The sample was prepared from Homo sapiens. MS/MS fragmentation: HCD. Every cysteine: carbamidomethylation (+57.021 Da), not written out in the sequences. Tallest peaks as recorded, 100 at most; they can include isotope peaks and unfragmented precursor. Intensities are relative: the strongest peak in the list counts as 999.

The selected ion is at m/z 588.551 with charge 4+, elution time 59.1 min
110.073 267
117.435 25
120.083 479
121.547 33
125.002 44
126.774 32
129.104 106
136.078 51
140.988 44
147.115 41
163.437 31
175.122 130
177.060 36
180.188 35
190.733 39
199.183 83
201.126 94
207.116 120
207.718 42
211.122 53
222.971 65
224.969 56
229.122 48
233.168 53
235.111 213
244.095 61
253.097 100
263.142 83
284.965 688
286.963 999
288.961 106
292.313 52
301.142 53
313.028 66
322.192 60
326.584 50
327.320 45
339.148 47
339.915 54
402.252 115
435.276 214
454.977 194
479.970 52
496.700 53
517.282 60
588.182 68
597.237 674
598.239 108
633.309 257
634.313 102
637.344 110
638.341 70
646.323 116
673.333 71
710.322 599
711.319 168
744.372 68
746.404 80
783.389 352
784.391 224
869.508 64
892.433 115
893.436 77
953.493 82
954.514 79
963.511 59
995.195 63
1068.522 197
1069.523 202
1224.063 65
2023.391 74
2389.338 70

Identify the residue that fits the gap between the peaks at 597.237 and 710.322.
It works out to 113.085, which fits leucine or isoleucine (L/I) (residue mass 113.084).

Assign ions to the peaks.
y(1) = 175.122; y(3) = 402.252; y(4) = 517.282; y(5) = 646.323; y(6) = 783.389; y(8) = 953.493; y(9) = 1068.522; b(2) = 253.097; b(5) = 597.237; b(6) = 710.322; b(8)-18 = 892.433; imm H = 110.073; imm F = 120.083; b(5) iso1 = 598.239; b(6) iso1 = 711.319; y(6) iso1 = 784.391; b(8)-18 iso1 = 893.436; y(9) iso1 = 1069.523

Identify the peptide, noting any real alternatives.
HDSQELLSFLLDGLHEDLNR, probability 99%

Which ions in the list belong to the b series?
b2, b5 and b6.

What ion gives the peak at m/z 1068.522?
Ion: y(9). m/z: 1068.522. Corresponds to the last 9 residues (DGLHEDLNR), charge 1+.